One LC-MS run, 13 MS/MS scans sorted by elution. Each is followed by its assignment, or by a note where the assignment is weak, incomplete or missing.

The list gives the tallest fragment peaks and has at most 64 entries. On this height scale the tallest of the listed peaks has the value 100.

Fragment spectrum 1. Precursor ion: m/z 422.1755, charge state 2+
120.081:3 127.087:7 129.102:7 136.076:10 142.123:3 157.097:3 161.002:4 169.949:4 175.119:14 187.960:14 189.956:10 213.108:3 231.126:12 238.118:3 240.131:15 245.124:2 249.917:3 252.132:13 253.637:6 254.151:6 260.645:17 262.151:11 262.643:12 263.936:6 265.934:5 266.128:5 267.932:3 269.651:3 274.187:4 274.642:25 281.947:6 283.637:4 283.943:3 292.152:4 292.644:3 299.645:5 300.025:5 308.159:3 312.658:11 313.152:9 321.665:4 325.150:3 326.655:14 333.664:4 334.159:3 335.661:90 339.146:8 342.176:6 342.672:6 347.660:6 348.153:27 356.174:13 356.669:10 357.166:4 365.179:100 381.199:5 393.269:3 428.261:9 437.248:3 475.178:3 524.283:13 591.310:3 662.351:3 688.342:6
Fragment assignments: no assignments
Interpretation: no peptide assigned

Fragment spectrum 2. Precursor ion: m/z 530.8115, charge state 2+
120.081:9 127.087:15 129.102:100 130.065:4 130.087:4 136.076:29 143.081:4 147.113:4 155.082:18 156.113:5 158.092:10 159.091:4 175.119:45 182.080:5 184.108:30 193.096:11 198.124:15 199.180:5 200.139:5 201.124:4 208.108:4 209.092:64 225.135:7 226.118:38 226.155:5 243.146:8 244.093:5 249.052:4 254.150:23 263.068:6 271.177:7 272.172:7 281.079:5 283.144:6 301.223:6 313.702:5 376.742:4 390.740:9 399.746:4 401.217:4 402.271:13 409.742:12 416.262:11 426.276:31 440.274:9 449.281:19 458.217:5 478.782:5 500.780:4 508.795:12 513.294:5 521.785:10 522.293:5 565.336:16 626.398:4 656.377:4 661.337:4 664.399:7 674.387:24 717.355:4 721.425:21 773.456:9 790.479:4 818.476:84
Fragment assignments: no assignments
Interpretation: no reliable match

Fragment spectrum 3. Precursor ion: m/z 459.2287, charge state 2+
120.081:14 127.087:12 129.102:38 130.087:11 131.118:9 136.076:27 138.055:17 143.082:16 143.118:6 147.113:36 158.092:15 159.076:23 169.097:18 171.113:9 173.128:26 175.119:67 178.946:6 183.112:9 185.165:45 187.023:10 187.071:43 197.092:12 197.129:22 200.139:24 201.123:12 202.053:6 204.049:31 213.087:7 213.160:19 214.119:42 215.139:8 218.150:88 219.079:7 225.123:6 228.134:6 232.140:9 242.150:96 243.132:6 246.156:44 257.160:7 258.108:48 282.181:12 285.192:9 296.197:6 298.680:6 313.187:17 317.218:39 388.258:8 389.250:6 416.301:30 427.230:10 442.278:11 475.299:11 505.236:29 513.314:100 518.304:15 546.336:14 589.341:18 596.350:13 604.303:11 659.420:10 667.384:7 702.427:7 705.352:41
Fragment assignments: y1-17 158.092; a2 159.076; y1 175.119; b2 187.071; y2 232.140; internal AIG 242.150; y5^2+ 257.160; b3 258.108; internal PAI 282.181; prec-64^2+ 427.230; y5 513.314; y6-64 596.350; y7-64 667.384
Interpretation: DAAM(+15.99)PAIGR (confidence 65%)

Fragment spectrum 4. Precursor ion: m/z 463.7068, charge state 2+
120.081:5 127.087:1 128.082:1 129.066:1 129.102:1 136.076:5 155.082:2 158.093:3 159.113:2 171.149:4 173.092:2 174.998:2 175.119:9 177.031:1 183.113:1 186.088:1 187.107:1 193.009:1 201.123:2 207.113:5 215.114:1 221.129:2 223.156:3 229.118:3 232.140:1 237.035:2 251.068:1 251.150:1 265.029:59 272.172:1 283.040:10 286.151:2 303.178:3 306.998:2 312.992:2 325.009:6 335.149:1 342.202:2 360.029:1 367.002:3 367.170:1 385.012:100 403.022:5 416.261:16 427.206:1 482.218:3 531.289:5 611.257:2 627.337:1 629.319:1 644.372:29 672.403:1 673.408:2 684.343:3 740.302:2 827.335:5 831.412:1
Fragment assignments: imm F 120.081; y1-17 158.093; a2 159.113; y1 175.119; b2 187.107; y3 335.149; y4 482.218; y5 611.257; y6 740.302; y7 827.335
Interpretation: VSEEFGCR (confidence 90%)
From protein: RNA helicase (PTSG_02848, F2U3I0)

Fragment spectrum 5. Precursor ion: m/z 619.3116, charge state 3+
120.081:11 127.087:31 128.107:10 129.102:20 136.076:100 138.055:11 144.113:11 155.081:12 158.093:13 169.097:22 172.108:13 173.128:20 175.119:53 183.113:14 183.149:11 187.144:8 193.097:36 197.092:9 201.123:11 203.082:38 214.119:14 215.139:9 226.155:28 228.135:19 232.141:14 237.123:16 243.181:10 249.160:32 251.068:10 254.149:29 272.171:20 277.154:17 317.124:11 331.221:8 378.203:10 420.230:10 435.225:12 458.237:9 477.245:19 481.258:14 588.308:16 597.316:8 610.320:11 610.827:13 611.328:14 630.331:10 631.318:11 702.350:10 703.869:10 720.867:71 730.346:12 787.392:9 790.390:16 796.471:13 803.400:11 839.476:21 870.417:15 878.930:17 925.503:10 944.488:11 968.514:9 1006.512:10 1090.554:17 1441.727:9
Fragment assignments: y1-17 158.093; a2 173.128; y1 175.119; b2-18 183.113; b2 201.123; b3-18 254.149; b6-18 611.328; y5 631.318; y6 702.350; y7 803.400; y16-17^2+ 870.417; y16^2+ 878.930; y10 1090.554
Interpretation: VTAM(+15.99)PLHSSLTAQEQAR (confidence 75%)

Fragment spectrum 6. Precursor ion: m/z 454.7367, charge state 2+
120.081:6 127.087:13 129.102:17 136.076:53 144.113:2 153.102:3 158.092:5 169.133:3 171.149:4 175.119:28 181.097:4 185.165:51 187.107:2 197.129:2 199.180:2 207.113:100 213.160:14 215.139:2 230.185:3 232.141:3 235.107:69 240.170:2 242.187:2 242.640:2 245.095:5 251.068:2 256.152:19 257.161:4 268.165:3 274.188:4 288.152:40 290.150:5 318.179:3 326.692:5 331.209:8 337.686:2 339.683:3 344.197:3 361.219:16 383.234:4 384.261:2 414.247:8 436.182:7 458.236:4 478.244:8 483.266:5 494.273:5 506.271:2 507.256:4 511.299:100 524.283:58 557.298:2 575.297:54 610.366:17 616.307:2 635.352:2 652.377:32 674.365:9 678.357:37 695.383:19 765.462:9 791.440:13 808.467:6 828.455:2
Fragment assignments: imm Y 136.076; y1-17 158.092; internal VP-28 169.133; y1 175.119; internal VP 197.129; a2 207.113; y2 232.141; b2 235.107; internal PM(+15.99) 245.095; y5-64^2+ 256.152; y5^2+ 288.152; y3 331.209; y6^2+ 337.686; y4-64 414.247; y4 478.244; y5-64 511.299; y5 575.297; y6-64 610.366; y6 674.365
Interpretation: AYVPM(+15.99)VGR (confidence 95%)
Precursor mass error: +0.3 ppm
Matched intensity: 58%
Bonds covered: 6 of 7
From protein: Phosphatase 2A regulatory subunit A beta isoform (PTSG_00513, F2TWP1)
Residues whose order the peaks leave open: A1-Y2

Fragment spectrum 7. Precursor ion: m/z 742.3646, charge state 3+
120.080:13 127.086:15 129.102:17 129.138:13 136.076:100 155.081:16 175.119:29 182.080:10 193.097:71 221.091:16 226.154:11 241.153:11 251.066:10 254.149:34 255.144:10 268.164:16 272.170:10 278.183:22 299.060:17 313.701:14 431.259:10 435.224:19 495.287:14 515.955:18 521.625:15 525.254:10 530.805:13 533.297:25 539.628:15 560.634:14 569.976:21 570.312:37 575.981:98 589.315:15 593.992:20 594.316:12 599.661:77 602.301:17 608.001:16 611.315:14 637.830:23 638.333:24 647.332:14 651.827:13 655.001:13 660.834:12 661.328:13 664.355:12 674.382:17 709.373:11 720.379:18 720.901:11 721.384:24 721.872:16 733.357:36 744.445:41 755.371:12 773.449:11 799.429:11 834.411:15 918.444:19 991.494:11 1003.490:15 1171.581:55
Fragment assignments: no assignments
Interpretation: no reliable match

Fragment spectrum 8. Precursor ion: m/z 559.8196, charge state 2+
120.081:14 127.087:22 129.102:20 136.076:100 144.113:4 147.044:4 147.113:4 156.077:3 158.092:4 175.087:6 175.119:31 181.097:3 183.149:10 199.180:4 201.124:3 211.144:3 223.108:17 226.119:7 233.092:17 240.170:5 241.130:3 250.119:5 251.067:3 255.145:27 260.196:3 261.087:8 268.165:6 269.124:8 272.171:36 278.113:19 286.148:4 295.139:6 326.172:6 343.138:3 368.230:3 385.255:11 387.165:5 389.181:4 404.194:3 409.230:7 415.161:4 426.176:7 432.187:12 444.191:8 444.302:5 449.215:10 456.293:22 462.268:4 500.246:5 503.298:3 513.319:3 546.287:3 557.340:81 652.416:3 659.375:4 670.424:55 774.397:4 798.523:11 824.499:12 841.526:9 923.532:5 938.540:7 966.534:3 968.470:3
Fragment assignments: no assignments
Interpretation: no confident match

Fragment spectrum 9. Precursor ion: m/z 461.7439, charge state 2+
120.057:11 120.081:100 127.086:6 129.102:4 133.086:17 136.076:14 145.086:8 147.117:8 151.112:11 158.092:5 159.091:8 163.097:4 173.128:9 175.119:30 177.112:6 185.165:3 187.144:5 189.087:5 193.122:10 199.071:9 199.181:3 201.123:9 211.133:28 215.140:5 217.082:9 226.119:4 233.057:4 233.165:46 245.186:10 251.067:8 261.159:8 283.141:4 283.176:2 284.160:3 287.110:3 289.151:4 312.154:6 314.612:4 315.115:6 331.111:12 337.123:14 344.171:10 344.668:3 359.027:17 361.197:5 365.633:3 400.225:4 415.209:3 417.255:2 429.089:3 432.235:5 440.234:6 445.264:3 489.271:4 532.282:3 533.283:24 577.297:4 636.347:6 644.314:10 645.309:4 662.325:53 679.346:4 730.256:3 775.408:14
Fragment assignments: imm F 120.081; y1-17 158.092; imm W 159.091; y1 175.119; a2 233.165; b2 261.159; y2-17 344.171; y2 361.197; y3-17 415.209; y3 432.235; y4 533.283; y5-18 644.314; y5 662.325; y6 775.408
Interpretation: FLETAWR (confidence 99%)
Precursor mass error: +2.6 ppm
Matched intensity: 49%
Bonds covered: 6 of 6
From protein: Uncharacterized protein (PTSG_05554, F2UBJ3)
Residues whose order the peaks leave open: none

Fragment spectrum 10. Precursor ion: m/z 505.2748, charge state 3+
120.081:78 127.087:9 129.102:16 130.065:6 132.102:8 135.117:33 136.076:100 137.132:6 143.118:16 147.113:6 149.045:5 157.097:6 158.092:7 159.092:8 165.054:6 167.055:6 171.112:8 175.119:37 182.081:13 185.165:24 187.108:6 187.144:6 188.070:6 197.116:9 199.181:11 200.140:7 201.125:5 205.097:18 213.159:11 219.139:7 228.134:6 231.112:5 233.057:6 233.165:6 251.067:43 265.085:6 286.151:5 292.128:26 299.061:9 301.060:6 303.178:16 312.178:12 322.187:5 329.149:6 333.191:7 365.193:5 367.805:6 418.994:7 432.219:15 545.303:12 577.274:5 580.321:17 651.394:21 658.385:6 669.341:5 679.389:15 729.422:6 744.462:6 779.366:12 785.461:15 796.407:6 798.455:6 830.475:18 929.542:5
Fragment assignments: imm Y 136.076; y1-17 158.092; y1 175.119; y2-17 286.151; y2 303.178; internal LNH 365.193; y3 432.219; y4 545.303; y5 658.385; y6 729.422; y7 830.475; y8 929.542
Interpretation: YGLNHVTALIEQR (confidence 99%)
Precursor mass error: -1.5 ppm
Matched intensity: 28%
Bonds covered: 8 of 12
From protein: 60S ribosomal protein L7a (PTSG_08109, F2UI08)
Residues whose order the peaks leave open: Y1-H5

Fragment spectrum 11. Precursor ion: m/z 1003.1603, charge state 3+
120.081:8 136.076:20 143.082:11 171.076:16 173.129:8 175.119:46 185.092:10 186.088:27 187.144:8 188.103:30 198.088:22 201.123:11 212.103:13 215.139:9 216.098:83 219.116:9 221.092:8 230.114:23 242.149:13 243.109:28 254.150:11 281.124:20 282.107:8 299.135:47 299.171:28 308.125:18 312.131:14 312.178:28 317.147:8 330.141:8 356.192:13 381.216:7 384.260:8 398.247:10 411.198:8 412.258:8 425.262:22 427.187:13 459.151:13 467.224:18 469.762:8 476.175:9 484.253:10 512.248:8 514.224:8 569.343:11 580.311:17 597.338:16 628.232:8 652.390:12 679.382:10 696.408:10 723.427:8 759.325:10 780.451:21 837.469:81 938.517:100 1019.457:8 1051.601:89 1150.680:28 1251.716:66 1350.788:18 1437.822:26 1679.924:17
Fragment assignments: no assignments
Interpretation: none found

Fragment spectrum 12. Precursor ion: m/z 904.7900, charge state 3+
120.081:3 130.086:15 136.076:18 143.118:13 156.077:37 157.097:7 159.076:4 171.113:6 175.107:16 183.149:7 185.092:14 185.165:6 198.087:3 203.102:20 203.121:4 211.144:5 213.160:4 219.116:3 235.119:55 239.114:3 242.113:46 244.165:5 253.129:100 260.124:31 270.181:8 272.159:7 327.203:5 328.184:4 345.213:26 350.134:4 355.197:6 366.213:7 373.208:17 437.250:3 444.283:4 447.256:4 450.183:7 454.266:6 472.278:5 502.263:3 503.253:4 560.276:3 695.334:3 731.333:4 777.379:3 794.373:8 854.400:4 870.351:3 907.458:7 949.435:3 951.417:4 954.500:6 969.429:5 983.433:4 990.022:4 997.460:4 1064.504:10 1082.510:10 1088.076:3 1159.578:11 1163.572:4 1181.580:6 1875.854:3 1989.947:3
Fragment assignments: no assignments
Interpretation: unidentified

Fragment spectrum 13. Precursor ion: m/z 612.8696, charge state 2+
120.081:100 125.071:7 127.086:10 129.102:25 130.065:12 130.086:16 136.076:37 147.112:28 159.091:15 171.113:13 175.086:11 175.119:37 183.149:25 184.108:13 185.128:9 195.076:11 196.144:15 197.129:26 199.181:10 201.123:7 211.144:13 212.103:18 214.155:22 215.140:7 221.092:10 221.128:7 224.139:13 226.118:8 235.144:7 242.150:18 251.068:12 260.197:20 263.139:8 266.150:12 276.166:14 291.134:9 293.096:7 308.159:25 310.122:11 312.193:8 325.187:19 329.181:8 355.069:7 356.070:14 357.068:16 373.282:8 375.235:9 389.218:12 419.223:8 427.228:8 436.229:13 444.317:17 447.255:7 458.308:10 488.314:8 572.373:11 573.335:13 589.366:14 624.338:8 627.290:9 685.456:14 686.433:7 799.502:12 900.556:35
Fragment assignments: y1-18 129.102; y1-17 130.086; y1 147.112; a2 184.108; b2-17 195.076; b2 212.103; y2 260.197; b3-17 308.159; internal PLT 312.193; b3 325.187; internal LTN 329.181; y3 373.282; internal NLQA 427.228; y4 444.317; y5 572.373; y6 685.456; y7 799.502; y8 900.556
Interpretation: NPLTNLQALLK (confidence 99%)
Precursor mass error: +0.7 ppm
Matched intensity: 31%
Bonds covered: 9 of 10
From protein: Ras2 (PTSG_04610, F2U7X6)
Residues whose order the peaks leave open: N1-P2

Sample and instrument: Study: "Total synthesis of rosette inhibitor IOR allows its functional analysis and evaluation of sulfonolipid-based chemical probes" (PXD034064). The study examines the function and protein binding partners of the bacterial sulfonolipid IOR-1A, an inhibitor of rosette formation in the choanoflagellate Salpingoeca rosetta. Synthetic photoaffinity IOR probes were applied to live cells or lysates of S. rosetta and of the bacteria Algoriphagus machipongonensis and Echinicola pacifica. After UV crosslinking, probe-bound proteins were enriched and identified by chemical proteomics. Proteins were proteolysed with trypsin.